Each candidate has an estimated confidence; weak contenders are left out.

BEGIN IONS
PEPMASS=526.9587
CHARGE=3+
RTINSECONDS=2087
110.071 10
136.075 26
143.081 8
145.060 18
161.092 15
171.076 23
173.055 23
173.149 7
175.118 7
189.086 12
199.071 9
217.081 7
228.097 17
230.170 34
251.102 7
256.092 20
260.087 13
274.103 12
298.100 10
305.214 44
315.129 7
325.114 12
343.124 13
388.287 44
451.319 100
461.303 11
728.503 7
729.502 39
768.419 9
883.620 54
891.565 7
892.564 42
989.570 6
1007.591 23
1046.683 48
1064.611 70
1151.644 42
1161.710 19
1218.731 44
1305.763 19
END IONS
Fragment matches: 451.319 [y1 +K(+304.21)], 883.620 [y2 +K(+304.21)], 1046.683 [y3 +Y], 1161.710 [y4 +D], 1218.731 [y5 +G], 1305.763 [y6 +S], 173.055 [b2 +GD], 274.103 [b3 +T], 256.092 [b3-H2O], 343.124 [b4-H2O], 145.060 [a2], 161.092 [internal TS-CO], 171.076 [internal TS-H2O], 189.086 [internal TS], 199.071 [internal DT-H2O], 217.081 [internal DT], 260.087 [internal SGD], 768.419 [internal GDYK(+304.21)], 136.075 [immonium Y], 305.214 [intact tag]
Putative peptide: GDTSGDYK(+304.21)K(+304.21) (prob. 0.99)
Mods: a TMTpro tag on K8 and a TMTpro tag on K9 | Formula: C56[13C]14H113N13[15N]4O23 | Intensity explained: 56% | Source protein: Annexin A5 (Anxa5, P48036) | Neutral mass: 1577.854 Da | Order taken from the database: G1-D2

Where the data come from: Sample organism: Mus musculus. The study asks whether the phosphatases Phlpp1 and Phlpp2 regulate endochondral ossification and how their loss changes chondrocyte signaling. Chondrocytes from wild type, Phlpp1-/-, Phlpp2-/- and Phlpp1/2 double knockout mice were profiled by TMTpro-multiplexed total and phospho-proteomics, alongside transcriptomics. The sample: material: chondrocytes; extract: total protein (unenriched); fraction: 10. Peptides were produced with trypsin as the protease. The peptides were measured on Orbitrap Fusion Lumos.